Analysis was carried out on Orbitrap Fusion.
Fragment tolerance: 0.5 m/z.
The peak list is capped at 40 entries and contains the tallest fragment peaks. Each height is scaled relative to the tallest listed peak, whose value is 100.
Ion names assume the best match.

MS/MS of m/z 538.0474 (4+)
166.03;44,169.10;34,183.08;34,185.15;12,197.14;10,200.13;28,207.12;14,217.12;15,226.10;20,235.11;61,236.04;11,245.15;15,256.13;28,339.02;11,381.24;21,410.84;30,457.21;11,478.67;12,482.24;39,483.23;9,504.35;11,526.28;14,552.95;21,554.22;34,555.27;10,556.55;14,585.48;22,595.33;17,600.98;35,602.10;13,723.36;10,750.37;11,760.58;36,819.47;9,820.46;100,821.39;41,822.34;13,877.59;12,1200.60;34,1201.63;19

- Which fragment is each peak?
  820.46 → y7
821.39 → y7 M+1
482.24 → y4
760.58 → y13^2
600.98 → y10^2
183.08 → b2-NH3
1200.60 → y10
410.84 → y7^2
256.13 → y2
200.13 → b2
585.48 → y15^3
1201.63 → y10 M+1
595.33 → y5
185.15 → y1
877.59 → y15^2
723.36 → y6
483.23 → y4 M+1

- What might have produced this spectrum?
  #1 AQPVPHYGVPFK(+8.01)PQIPEAR(+10.01), very strong

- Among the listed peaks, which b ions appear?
  b2.

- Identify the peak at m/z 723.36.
  m/z: 723.36 | Ion: y6 | Description: the last 6 residues (QIPEAR), charge 1+

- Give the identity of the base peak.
  m/z 820.46 represents y7, namely the last 7 residues (PQIPEAR), charge 1+.